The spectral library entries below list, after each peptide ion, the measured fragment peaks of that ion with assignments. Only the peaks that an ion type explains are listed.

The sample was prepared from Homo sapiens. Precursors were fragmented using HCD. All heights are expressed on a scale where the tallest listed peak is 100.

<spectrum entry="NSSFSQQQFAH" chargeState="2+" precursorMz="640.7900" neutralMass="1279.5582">
<mz_values>101.0716 110.0719 120.0815 156.0770 174.0878 202.0830 227.1141 271.1050 289.1148 374.1831 613.2748 630.3005 845.3942 992.4595 1079.4919</mz_values>
<intensity_values>27 42 56 100 48 95 10 51 9 37 14 9 50 17 29</intensity_values>
<ann>"Q immonium" "H immonium" "F immonium" "y1+" "a2+" "b2+" "y2+" "b3-H2O+" "b3+" "y3+" "y5-NH3+" "y5+" "y7+" "y8+" "y9+"</ann>
</spectrum>
Probability correct: 99%

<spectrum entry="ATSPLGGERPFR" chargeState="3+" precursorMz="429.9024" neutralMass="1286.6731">
<mz_values>143.1192 145.0984 155.0828 157.0985 161.0934 167.0827 171.0778 171.1141 173.0935 175.1203 183.1507 185.0934 189.0885 211.1459 242.1155 288.1773 343.5289 372.5388 381.2097 409.7203 419.2435 466.2633 505.7852 506.2786 514.7900 549.3016 549.7967 558.3065 575.3491 608.8305 744.3843 801.4071 818.4315 914.4906</mz_values>
<intensity_values>2 15 13 5 3 2 3 2 11 9 8 5 2 3 7 3 25 2 3 35 7 35 2 8 80 5 6 100 2 15 2 12 3 6</intensity_values>
<ann>"int(LG-CO)" "a2+" "b2-H2O+" "int(SP-CO)" "int(TS-CO)" "int(SP-H2O)" "int(TS-H2O)" "int(LG)" "b2+" "y1+" "int(PL-CO)" "int(SP)" "int(TS)" "int(PL)" "b3-H2O+" "y4++" "y9+++" "y10+++" "y6++" "y7++" "y3+" "y8++" "y9-H2O++" "y9-NH3++" "y9++" "y10-H2O++" "y10-NH3++" "y10++" "y4+" "y11++" "y6-NH3+" "y7-NH3+" "y7+" "y8-NH3+"</ann>
</spectrum>
Probability correct: 99%

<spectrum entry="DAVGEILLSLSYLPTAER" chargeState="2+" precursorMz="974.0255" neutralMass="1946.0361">
<mz_values>175.1195 187.0720 286.1408 300.1565 357.1779 399.1858 454.1951 472.2031 556.2762 567.2838 573.3016 686.3895 849.4491 936.4819 1049.5643 1136.6000 1243.6705 1249.6881 1362.7587</mz_values>
<intensity_values>17 7 20 14 4 4 5 8 8 4 100 40 41 56 18 32 5 14 8</intensity_values>
<ann>"y1+" "b2+" "b3+" "int(GEI)" "int(AVGE)" "int(PTAE)" "b5-H2O+" "b5+" "y5-NH3+" "b6-H2O+" "y5+" "y6+" "y7+" "y8+" "y9+" "y10+" "b12-H2O+" "y11+" "y12+"</ann>
</spectrum>
Probability correct: 99%